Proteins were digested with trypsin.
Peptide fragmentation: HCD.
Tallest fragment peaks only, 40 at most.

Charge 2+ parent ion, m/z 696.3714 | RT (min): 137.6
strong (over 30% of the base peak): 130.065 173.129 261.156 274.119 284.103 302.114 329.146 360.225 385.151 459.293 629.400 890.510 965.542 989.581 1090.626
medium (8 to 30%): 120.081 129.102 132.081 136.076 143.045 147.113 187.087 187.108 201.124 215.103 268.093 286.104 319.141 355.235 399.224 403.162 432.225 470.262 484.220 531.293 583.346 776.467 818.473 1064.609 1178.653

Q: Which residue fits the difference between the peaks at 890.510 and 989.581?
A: Here the gap is 99.071, a match for valine (V) with its residue mass of 99.068.

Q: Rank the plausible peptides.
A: DWTVNFGIVVNK
Conf.: firm

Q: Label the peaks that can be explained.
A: 120.081 imm. F | 129.102 y1-H2O | 147.113 y1 | 173.129 internal TV-CO | 201.124 internal TV | 261.156 y2 | 274.119 a2 | 284.103 b2-H2O | 302.114 b2 | 319.141 internal NFG | 360.225 y3 | 385.151 b3-H2O | 403.162 b3 | 432.225 internal NFGI | 459.293 y4 | 484.220 b4-H2O | 629.400 y6 | 776.467 y7 | 890.510 y8 | 989.581 y9 | 1090.626 y10

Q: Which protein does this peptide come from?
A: Transmembrane protease serine 11B (TMPRSS11B, Q86T26), residues 235 to 246.

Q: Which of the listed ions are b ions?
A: b2 and b3.

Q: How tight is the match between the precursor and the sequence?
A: With a calculated m/z of 696.3695, the error comes to +2.7 ppm.